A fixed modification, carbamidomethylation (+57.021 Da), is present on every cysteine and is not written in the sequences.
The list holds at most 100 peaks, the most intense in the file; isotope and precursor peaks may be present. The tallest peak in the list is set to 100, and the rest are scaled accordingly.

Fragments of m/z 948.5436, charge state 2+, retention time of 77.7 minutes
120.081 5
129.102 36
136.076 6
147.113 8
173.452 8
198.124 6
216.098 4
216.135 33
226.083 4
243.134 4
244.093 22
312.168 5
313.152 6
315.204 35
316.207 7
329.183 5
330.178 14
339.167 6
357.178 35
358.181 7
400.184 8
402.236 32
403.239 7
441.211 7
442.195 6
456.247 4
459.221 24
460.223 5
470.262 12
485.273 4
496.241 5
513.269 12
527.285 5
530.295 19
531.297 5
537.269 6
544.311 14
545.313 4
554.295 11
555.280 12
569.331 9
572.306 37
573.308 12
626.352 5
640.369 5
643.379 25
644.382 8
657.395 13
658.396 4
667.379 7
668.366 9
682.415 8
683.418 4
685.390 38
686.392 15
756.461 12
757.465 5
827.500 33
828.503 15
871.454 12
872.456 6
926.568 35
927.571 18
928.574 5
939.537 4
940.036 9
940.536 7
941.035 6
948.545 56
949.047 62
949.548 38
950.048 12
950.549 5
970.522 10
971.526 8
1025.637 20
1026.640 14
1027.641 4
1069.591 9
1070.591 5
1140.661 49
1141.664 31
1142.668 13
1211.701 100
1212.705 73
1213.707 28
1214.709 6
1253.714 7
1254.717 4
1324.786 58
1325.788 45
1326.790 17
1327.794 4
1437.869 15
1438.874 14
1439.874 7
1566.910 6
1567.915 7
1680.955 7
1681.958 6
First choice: SKNELIADVVALLQSPAK
Confidence in the match: firm
Other candidates: -
Mods: none | Molecular formula: C84H146N22O27 | Precursor error: -0.1 ppm | Intensity explained: 95% | Backbone bonds with an ion: 15 of 17 | Precursor neutral mass: 1895.073 Da | Order not shown by the fragments: S1-K2, P16-A17
Peak identities: 1211.701 -> y12; 1212.705 -> y12 isotope; 949.047 -> precursor(2+) isotope; 1324.786 -> y13; 948.545 -> precursor(2+); 1140.661 -> y11; 1325.788 -> y13 isotope; 949.548 -> precursor(2+) 2nd isotope; 685.390 -> b6; 572.306 -> b5; 129.102 -> y1-H2O; 315.204 -> y3; 357.178 -> internal NEL; 926.568 -> y9; 216.135 -> b2; 827.500 -> y8; 402.236 -> y4; 1141.664 -> y11 isotope; 1213.707 -> y12 2nd isotope; 643.379 -> y6; 459.221 -> b4; 244.093 -> internal NE; 1025.637 -> y10; 530.295 -> y5; 927.571 -> y9 isotope; 1326.790 -> y13 2nd isotope; 1437.869 -> y14; 828.503 -> y8 isotope; 686.392 -> b6 isotope; 1026.640 -> y10 isotope; 1438.874 -> y14 isotope; 544.311 -> a5; 330.178 -> b3; 657.395 -> a6; 1142.668 -> y11 2nd isotope; 756.461 -> y7; 513.269 -> y5-NH3; 470.262 -> internal NELI; 573.308 -> b5 isotope; 950.048 -> precursor(2+) 3rd isotope; 871.454 -> b8; 555.280 -> b5-NH3; 554.295 -> b5-H2O; 970.522 -> b9; 940.036 -> precursor-NH3(2+); 668.366 -> b6-NH3; 1069.591 -> b10; 644.382 -> y6 isotope; 971.526 -> b9 isotope; 147.113 -> y1; 441.211 -> b4-H2O; 1567.915 -> y15 isotope; 940.536 -> precursor-NH3(2+) isotope; 1253.714 -> b12; 403.239 -> y4 isotope; 667.379 -> b6-H2O; 358.181 -> internal NEL isotope; 1439.874 -> y14 2nd isotope; 1680.955 -> y16; 316.207 -> y3 isotope; 1214.709 -> y12 3rd isotope; 1681.958 -> y16 isotope; 339.167 -> internal NEL-H2O; 198.124 -> b2-H2O; 872.456 -> b8 isotope; 313.152 -> b3-NH3; 442.195 -> b4-NH3; 1566.910 -> y15; 941.035 -> precursor-NH3(2+) 2nd isotope; 1070.591 -> b10 isotope; 626.352 -> y6-NH3; 531.297 -> y5 isotope; 460.223 -> b4 isotope; 312.168 -> b3-H2O; 329.183 -> internal LQS; 928.574 -> y9 2nd isotope; 757.465 -> y7 isotope; 216.098 -> internal QS; 1254.717 -> b12 isotope; 1327.794 -> y13 3rd isotope; 1027.641 -> y10 2nd isotope; 939.537 -> precursor-H2O(2+); 658.396 -> a6 isotope; 485.273 -> internal KNEL; 243.134 -> internal EL; 545.313 -> a5 isotope; 226.083 -> internal NE-H2O

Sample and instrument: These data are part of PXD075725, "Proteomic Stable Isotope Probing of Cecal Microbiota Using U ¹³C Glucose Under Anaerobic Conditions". Protein digestion was performed with trypsin. Measured on Orbitrap Fusion Lumos (HCD).